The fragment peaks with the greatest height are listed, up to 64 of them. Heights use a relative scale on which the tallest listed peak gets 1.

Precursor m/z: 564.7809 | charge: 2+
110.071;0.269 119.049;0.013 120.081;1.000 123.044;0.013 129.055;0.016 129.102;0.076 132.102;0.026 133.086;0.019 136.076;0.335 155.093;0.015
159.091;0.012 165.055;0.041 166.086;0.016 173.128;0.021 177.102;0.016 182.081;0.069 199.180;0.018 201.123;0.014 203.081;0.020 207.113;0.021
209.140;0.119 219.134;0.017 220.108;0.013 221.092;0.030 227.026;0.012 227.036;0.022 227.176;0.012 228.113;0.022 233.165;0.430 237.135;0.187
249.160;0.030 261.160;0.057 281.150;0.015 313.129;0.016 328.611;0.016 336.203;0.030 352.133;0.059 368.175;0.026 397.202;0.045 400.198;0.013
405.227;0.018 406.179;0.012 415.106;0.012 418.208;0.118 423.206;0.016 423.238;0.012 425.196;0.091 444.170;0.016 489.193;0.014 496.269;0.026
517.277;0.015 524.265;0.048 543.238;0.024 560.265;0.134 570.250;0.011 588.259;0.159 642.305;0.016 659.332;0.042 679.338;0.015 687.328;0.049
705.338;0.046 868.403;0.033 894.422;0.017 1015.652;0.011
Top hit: FLYGMVHVY
Probability: 99%
Could also be: -
PTMs: none
Molecular formula: C56H77N11O12S
Monoisotopic mass: 1127.5474 Da
Error: -0.1 ppm
Matched intensity: 71%
Backbone bonds with an ion: 6 of 8
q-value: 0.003
What each peak is:
y1	182.081
y2	281.150
y3	418.208
y4	517.277
y6	705.338
y7	868.403
b2	261.160
y3-H2O	400.198
a2	233.165
VH-CO internal	209.140
YG internal	221.092
VH internal	237.135
VHV internal	336.203
YGM internal	352.133
MVH internal	368.175
GMVH internal	425.196
imm(H)	110.071
imm(F)	120.081
imm(Y)	136.076

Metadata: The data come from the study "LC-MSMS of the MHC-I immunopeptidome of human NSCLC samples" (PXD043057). The analysed material came from Homo sapiens. The sample: material: lung tumor tissue; clinical group: non-small cell lung carcinoma; extract: MHC class I immunoprecipitation (W6/32), eluted peptides. No digest: the peptides were measured without adding a protease. Acquisition instrument: orbitrap.